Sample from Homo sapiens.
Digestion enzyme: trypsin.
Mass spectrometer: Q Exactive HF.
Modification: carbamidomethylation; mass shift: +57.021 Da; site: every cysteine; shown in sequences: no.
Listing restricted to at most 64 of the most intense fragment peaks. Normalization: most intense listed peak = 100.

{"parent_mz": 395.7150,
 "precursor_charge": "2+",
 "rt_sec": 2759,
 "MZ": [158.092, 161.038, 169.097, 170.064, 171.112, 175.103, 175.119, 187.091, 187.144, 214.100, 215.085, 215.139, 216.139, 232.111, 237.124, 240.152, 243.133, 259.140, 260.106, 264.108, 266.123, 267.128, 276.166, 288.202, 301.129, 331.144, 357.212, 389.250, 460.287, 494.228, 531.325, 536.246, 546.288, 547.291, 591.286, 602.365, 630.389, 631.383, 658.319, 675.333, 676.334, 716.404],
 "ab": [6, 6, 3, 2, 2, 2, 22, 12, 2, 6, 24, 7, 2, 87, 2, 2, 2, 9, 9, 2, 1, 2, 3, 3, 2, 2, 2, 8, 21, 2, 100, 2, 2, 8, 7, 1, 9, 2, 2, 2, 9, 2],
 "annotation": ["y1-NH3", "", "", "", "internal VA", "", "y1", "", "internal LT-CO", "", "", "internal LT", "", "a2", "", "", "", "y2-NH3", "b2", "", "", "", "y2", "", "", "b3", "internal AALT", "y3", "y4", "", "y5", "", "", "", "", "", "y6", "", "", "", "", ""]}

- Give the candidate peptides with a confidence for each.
  CVAALTR
Confidence: confident, 99%

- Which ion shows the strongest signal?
  What appears at m/z 531.325 is y5, namely the last 5 residues (AALTR), charge 1+.